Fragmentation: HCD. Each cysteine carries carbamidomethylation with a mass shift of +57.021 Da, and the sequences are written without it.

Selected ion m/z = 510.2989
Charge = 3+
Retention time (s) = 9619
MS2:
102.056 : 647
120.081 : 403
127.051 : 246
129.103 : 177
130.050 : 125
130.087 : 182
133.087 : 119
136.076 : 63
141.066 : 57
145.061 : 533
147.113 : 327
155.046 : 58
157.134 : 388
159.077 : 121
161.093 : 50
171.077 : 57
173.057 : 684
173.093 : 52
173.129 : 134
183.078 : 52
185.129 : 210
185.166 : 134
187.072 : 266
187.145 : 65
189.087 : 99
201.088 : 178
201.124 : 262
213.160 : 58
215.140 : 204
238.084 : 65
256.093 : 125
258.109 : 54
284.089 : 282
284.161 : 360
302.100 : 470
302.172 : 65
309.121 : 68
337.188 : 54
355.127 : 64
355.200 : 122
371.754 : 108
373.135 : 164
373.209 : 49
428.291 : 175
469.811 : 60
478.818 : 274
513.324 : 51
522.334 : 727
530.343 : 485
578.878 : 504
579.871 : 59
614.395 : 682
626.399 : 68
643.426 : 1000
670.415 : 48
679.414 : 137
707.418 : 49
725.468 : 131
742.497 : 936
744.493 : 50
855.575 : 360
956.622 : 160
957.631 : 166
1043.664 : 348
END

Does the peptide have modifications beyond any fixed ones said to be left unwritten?
Modifications to report: none.

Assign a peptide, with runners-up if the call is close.
DGEALSTLVLNRLK
Probability correct: 99%

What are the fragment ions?
- 102.056: imm(E)
- 129.103: y1-H2O
- 130.087: y1-NH3
- 145.061: a2
- 147.113: y1
- 155.046: b2-H2O
- 157.134: AL-CO internal
- 159.077: GE-CO internal
- 161.093: ST-CO internal
- 171.077: ST-H2O internal
- 173.057: b2
- 173.093: EA-CO internal
- 173.129: LS-CO internal
- 183.078: EA-H2O internal
- 185.129: AL internal
- 185.166: LV-CO internal
- 187.072: GE internal
- 187.145: TL-CO internal
- 189.087: ST internal
- 201.088: EA internal
- 201.124: LS internal
- 213.160: LV internal
- 215.140: TL internal
- 258.109: GEA internal
- 284.089: b3-H2O
- 284.161: LST-H2O internal
- 302.100: b3
- 302.172: LST internal
- 355.127: b4-H2O
- 371.754: y6(2+)
- 373.135: b4
- 373.209: ALST internal
- 428.291: y7(2+)
- 469.811: y8-H2O(2+)
- 478.818: y8(2+)
- 513.324: y4-NH3
- 522.334: y9(2+)
- 530.343: y4
- 578.878: y10(2+)
- 614.395: y11(2+)
- 626.399: y5-NH3
- 643.426: y5
- 707.418: y13(2+)
- 725.468: y6-NH3
- 742.497: y6
- 855.575: y7
- 956.622: y8
- 957.631: y8 iso1
- 1043.664: y9